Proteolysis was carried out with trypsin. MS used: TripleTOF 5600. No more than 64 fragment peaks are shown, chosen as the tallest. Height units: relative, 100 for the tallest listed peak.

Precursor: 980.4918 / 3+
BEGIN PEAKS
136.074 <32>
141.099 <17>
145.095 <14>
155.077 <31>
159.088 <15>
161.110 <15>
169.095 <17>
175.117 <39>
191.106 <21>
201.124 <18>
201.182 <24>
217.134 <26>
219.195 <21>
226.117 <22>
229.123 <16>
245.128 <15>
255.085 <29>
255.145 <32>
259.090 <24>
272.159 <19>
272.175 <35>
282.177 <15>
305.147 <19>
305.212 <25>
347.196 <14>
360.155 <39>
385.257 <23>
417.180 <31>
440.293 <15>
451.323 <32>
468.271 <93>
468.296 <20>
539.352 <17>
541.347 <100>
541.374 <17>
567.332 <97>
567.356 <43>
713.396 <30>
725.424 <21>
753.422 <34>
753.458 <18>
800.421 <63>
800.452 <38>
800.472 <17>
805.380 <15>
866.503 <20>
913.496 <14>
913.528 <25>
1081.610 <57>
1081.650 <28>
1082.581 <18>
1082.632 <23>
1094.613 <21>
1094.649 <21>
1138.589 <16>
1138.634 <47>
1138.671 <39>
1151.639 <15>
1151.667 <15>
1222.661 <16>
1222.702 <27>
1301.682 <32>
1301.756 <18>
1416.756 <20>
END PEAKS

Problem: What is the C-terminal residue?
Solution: The residue is arginine (R).

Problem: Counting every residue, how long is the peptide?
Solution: Its length is 25 residues.

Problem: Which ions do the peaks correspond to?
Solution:
136.074: imm Y
169.095: int. PA
175.117: y1
201.124: int. IS
217.134: int. PF-CO
226.117: int. AGP
245.128: int. PF
255.145: y2-NH3
272.159: int. AIS
272.175: y2
305.212: cleaved tag
360.155: int. PFD
385.257: y3
468.271: b1
539.352: a2
541.347: y5
567.356: b2
713.396: y7
725.424: a3
753.422: b3
800.421: y8
866.503: b4
913.496: y9
1081.610: y11
1094.613: b6
1138.634: y12
1151.639: b7
1222.661: b8
1301.682: y13

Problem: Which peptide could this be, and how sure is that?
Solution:
* [+304.2054]-YVWIDLGAGPFDYGPAISGDGVIPR (confidence 99%)